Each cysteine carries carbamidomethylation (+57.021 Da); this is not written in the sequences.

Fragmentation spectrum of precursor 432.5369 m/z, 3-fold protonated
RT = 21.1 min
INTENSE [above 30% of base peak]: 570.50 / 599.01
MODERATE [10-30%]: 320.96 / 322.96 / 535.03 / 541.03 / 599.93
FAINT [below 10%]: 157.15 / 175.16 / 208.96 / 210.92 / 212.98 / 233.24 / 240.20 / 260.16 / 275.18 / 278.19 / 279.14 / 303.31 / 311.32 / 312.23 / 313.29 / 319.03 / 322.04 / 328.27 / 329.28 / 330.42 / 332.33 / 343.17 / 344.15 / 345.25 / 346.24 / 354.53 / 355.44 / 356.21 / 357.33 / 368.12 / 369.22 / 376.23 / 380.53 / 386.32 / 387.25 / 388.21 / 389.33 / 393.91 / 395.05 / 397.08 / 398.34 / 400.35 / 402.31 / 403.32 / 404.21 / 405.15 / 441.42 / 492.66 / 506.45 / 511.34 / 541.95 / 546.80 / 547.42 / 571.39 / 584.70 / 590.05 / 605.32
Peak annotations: {"404.21": "y(3)", "535.03": "y(9) 2+", "570.50": "y(10) 2+", "599.01": "y(11) 2+", "157.15": "b(2)"}
Assignment: VGAGSEMEMKEK
Conf.: 99%
Modifications: none
Molecular formula: C52H90N14O20S2
Calculated mass: 1294.5897 Da
Error: -0.7 ppm
Share of listed intensity explained: 46%
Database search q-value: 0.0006
Precursor neutral mass: 1294.589 Da

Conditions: The proteins had been digested by trypsin. The data come from LTQ Orbitrap XL ETD. The fragment scans are low resolution (about ±0.5 m/z).